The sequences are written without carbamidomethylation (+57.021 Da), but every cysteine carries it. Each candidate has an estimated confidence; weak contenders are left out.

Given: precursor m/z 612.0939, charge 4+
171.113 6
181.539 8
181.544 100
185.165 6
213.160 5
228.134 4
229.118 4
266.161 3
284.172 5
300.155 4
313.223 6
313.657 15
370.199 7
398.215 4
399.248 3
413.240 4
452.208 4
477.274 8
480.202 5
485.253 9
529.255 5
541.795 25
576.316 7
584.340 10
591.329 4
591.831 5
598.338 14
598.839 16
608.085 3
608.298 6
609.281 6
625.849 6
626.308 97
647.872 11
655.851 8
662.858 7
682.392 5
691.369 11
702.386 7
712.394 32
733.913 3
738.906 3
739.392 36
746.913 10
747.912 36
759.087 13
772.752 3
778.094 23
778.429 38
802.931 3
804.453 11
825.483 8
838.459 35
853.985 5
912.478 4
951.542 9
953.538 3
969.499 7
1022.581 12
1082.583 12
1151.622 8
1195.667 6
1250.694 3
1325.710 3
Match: IGGLDKQIQELVEAIVLPMNHK
Certainty: almost certain, 99%
Modified residues: none
Chemical formula: C109H185N29O32S
Calculated mass: 2444.3461 Da
Precursor error: +0.2 ppm
Intensity explained: 75%
Bond coverage: 19 of 21
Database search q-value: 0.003
Species: Homo sapiens
Precursor neutral mass: 2444.346 Da
Stretches of unproven order: D5-K6, H21-K22
Ion assignments: b_2 = 171.11 | internal-LV-CO = 185.17 | internal-LV = 213.16 | b_3 = 228.13 | internal-LD = 229.12 | y_2-H2O = 266.16 | y_2 = 284.17 | internal-VEA = 300.16 | y_5^2 = 313.66 | y_6^2 = 370.20 | y_3 = 398.22 | b_8^2 = 413.24 | b_9^2 = 477.27 | internal-PMNH = 480.20 | y_4 = 529.26 | b_10^2 = 541.80 | y_10^2 = 576.32 | b_6 = 584.34 | b_11^2 = 598.34 | b_11^2 M+1 = 598.84 | y_5-NH3 = 609.28 | y_11^2 = 625.85 | y_5 = 626.31 | b_12^2 = 647.87 | y_12^2 = 682.39 | y_18^3 = 702.39 | b_7 = 712.39 | b_14-H2O^2 = 738.91 | y_6 = 739.39 | y_13^2 = 746.91 | b_14^2 = 747.91 | y_20^3 = 759.09 | y_21^3 = 778.09 | y_21^3 M+1 = 778.43 | b_15^2 = 804.45 | b_8 = 825.48 | y_7 = 838.46 | b_16^2 = 853.99 | y_8 = 951.54 | b_9 = 953.54 | y_9 = 1022.58 | b_10 = 1082.58 | y_10 = 1151.62 | b_11 = 1195.67 | y_11 = 1250.69

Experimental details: Sample origin: Homo sapiens. Experimental condition: strain: HCT116; material: cells; genotype: RPN11 biotin-TEV tagged knock-in; treatment: in situ SDA UV crosslinking. The proteins were cleaved with trypsin. The peptides were measured on Orbitrap Eclipse.